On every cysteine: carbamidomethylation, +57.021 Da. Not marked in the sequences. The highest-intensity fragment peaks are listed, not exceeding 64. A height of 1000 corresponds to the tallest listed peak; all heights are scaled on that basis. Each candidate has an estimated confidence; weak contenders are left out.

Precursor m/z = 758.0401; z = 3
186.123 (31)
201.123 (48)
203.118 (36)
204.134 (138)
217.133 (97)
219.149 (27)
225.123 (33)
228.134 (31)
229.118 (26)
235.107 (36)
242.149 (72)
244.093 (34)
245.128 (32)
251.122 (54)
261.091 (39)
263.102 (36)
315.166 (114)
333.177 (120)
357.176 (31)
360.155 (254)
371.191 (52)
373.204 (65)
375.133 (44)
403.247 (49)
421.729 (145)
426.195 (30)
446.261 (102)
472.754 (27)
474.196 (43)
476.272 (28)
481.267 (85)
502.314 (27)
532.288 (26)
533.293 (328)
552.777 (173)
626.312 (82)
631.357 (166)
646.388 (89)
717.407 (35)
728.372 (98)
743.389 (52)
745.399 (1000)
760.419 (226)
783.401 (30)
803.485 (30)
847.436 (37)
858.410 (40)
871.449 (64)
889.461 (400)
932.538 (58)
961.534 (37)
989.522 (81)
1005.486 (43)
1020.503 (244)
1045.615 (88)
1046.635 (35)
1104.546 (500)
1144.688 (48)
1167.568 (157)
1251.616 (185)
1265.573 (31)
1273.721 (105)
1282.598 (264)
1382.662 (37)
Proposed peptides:
1. VFRVENPFDFMENISLEGK selected as M+1 | probable
Mods: none | Intensity explained: 84% | Taxon: Homo sapiens | Neutral mass: 2271.098 Da (M+1 peak)
Peaks accounted for:
ion	m/z
y2-H2O	186.12
IS internal	201.12
y2	204.13
PF-CO internal	217.13
a2	219.15
NI internal	228.13
VE internal	229.12
FD-CO internal	235.11
EN internal	244.09
PF internal	245.13
ME internal	261.09
FD internal	263.10
y3-H2O	315.17
y3	333.18
ENI internal	357.18
PFD internal	360.16
b6 2+	373.20
MEN internal	375.13
b3	403.25
b7 2+	421.73
y4	446.26
NPFD internal	474.20
b4	502.31
FRVE internal	532.29
y5	533.29
b9 2+	552.78
b10 2+	626.31
b5	631.36
a6	717.41
b6-NH3	728.37
y7-NH3	743.39
b6	745.40
y7	760.42
y8-H2O	871.45
y8	889.46
b8	989.52
y9	1020.50
b9	1104.55
y10	1167.57
b10	1251.62
y11-NH3	1265.57
y11	1282.60
b11	1382.66

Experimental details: organism=Homo sapiens. The sample: material: cell lysate tryptic digest; method: 1D RP UHPLC-MS/MS, 240 min gradient. Proteolysis was carried out with trypsin. The experiment used HCD for fragmentation.